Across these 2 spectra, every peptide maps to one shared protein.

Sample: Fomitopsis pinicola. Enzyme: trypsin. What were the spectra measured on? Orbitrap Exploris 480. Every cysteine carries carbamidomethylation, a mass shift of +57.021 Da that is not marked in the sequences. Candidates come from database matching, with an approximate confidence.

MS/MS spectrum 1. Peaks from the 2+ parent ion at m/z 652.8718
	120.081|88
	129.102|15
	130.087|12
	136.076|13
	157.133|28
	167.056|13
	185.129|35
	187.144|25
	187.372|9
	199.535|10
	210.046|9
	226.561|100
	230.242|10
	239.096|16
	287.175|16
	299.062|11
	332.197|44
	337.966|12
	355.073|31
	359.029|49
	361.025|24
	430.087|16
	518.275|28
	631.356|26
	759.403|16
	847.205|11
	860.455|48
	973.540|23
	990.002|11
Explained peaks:
120.081  imm F
129.102  y_1-H2O
130.087  y_1-NH3
157.133  a_2
185.129  b_2
332.197  b_3
518.275  y_4
631.356  y_5
759.403  y_6
860.455  y_7
973.540  b_8
Ranked matches:
1. LAFLTQLWNAK	99%

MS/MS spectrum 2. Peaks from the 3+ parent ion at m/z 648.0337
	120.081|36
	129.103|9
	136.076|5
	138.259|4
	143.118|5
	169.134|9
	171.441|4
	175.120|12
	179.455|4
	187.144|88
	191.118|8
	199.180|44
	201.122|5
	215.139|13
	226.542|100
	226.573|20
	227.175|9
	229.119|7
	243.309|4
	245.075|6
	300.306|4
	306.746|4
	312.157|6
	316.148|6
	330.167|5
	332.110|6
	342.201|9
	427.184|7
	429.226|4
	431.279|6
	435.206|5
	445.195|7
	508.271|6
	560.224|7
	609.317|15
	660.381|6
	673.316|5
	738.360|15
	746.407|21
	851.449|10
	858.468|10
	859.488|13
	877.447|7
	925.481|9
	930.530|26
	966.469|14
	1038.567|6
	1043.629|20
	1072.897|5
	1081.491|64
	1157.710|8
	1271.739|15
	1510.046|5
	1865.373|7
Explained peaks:
175.120  y_1
199.180  a_2
227.175  b_2
316.148  int. SID
332.110  int. DES
342.201  b_3
431.279  y_3
746.407  y_6
858.468  y_15++
859.488  y_7
930.530  y_8
1043.629  y_9
1271.739  y_11
Ranked matches:
1. LIDESIDILAISLDKQR	99%
Probably co-isolated: TLDDLETFWR (2+), giving b_2 215.139, b_3 330.167, b_4 445.195, y_3 508.271, y_4 609.317, y_5 738.360, y_6 851.449, y_7 966.469, y_8 1081.491

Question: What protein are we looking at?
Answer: cysteine--tRNA ligase (FOMPIDRAFT_1113207, S8FU15, Fomitopsis schrenkii).

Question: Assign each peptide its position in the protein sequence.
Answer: LIDESIDILAISLDKQR (209-225), LAFLTQLWNAK (450-460).

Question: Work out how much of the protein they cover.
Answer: Residues covered: 28; residues in the protein: 777; coverage: 4%.